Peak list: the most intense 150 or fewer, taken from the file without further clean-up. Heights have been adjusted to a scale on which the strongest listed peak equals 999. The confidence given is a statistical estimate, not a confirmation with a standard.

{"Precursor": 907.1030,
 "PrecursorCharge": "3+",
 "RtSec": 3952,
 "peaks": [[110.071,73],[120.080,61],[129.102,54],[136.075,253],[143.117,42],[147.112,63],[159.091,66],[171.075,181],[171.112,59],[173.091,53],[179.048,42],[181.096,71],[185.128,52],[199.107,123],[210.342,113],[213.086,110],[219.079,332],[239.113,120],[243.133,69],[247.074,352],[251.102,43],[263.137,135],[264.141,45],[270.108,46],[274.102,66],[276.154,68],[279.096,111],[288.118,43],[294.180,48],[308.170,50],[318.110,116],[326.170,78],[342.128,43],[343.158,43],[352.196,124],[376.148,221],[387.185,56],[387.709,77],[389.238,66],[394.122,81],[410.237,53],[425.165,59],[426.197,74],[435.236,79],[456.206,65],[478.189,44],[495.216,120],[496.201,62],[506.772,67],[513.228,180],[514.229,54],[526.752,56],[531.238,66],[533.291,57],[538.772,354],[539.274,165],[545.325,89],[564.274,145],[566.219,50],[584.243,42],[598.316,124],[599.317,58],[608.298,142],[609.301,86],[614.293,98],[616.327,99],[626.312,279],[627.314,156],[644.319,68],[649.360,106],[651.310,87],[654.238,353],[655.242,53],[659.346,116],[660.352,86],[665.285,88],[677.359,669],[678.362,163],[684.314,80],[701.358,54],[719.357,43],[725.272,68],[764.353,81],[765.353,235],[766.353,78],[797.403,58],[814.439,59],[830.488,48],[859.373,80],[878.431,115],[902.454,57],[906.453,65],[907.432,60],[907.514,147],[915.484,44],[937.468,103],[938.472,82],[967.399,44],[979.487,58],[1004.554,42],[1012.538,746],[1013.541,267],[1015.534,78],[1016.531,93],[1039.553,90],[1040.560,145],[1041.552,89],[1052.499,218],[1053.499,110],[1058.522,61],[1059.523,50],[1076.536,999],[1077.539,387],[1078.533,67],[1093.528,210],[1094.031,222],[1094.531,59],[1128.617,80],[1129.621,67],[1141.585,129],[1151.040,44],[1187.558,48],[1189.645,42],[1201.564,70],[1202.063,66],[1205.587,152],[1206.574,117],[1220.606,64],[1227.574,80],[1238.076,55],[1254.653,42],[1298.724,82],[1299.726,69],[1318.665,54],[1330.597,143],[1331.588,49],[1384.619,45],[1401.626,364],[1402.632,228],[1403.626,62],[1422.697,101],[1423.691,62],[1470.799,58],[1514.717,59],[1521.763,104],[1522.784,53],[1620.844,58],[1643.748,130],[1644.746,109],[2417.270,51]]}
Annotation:
y3	435.236
y5	651.310
y6	765.353
y7	878.431
y8	979.487
y9	1076.536
y9^2	538.772
y10	1205.587
y11	1318.665
b2	239.113
b3	352.196
b5	564.274
b6	677.359
b7^2	387.709
b8	937.468
b9	1052.499
b9^2	526.752
b11	1330.597
b12	1401.626
b13	1514.717
b14	1643.748
y6-CH4SO	701.358
y7-CH4SO	814.439
y8-CH4SO	915.484
y9-CH4SO	1012.538
y9-H2O	1058.522
y9-CH4SO^2	506.772
y10-CH4SO	1141.585
y10-H2O	1187.558
b6-H2O	659.346
a6	649.360
int LPD	326.170
int PYD	376.148
int DYD	394.122
int PYDYD	654.238
int PYDYDA	725.272
imm H	110.071
imm Y	136.075
y9^2 13C	539.274
int PYDYD 13C	655.242
b6-H2O 13C	660.352
b6 13C	678.362
y6 13C	766.353
b8 13C	938.472
y9-CH4SO 13C	1013.541
b9 13C	1053.499
y9-H2O 13C	1059.523
y9 13C	1077.539
y9 13C2	1078.533
b12 13C	1402.632
b12 13C2	1403.626
b14 13C	1644.746
Likeliest peptide: HTLPDLPYDYDALEPTINTDIM[Oxidation]R
Match probability: 99%
Modified residues: oxidation on M22
Chemical formula: C120H183N29O41S
Monoisotopic mass: 2718.2847 Da
Precursor mass error: +0.9 ppm
Bond coverage: 16 of 22
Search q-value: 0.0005
Precursor neutral mass: 2718.287 Da
Order not fixed by the main ion series: H1-T2, P4-D5, Y10-D11, T19-D20, I21-R23

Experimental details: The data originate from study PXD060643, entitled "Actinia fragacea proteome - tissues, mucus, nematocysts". The sample was prepared from Actinia fragacea. Sample conditions: extract: SDT buffer protein extract, trypsin digest. Proteins were proteolysed with trypsin. Analysis was carried out on Q Exactive HF.